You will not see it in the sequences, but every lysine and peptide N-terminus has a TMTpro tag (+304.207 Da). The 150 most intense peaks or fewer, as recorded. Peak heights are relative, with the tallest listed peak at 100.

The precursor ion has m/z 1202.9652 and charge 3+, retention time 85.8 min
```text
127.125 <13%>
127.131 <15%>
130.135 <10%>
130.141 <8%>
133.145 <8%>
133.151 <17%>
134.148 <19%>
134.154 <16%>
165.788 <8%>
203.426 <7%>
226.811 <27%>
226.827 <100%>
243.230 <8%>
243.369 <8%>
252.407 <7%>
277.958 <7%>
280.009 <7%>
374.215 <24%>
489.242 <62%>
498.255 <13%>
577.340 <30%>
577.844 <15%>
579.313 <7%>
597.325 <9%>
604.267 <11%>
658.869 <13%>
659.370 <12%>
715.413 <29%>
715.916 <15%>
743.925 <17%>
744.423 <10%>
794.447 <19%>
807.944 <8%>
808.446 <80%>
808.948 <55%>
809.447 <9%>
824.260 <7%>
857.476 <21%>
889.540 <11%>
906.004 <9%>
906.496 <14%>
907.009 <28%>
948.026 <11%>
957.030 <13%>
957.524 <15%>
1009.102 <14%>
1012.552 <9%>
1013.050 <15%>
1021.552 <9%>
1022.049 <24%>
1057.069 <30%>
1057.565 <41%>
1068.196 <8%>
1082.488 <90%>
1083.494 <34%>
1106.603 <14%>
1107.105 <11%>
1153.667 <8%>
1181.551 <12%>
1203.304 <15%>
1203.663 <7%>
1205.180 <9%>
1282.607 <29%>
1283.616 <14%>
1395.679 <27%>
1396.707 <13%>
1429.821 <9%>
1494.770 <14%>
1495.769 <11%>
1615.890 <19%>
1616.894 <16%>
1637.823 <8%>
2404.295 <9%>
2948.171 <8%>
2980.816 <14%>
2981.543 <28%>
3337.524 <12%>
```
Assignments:
127.13 → reporter ion
127.13 → reporter ion
130.14 → reporter ion
130.14 → reporter ion
133.15 → reporter ion
133.15 → reporter ion
134.15 → reporter ion
134.15 → reporter ion
374.22 → y(3)
489.24 → y(4)
498.26 → int PVTEA
577.34 → b(5)^2
577.84 → b(5)^2+i
597.33 → int PVTEAV
604.27 → y(5)
658.87 → b(6)^2
659.37 → b(6)^2+i
715.41 → b(7)^2
715.92 → b(7)^2+i
743.93 → b(8)^2
744.42 → b(8)^2+i
808.45 → b(9)^2
808.95 → b(9)^2+i
809.45 → b(9)^2+2i
948.03 → b(12)-H2O^2
957.03 → b(12)^2
957.52 → b(12)^2+i
1012.55 → b(13)-H2O^2
1013.05 → b(13)-H2O^2+i
1021.55 → b(13)^2
1057.07 → b(14)^2
1057.57 → b(14)^2+i
1082.49 → y(9)
1083.49 → y(9)+i
1106.60 → b(15)^2
1107.11 → b(15)^2+i
1153.67 → b(5)
1181.55 → y(10)
1282.61 → y(11)
1283.62 → y(11)+i
1395.68 → y(12)
1429.82 → b(7)
1494.77 → y(13)
1495.77 → y(13)+i
1615.89 → b(9)
1616.89 → b(9)+i
Candidate: KTAEDYLGEPVTEAVITVPAYFN(deam)DAQR
Posterior probability: 99%
Lower-ranked matches: none
Theoretical neutral mass: 3605.8750 Da
Mass error: -0.4 ppm
Intensity explained: 67%
Bonds covered: 15 of 26
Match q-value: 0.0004

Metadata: The digestion used trypsin. Which instrument? Orbitrap Fusion Lumos.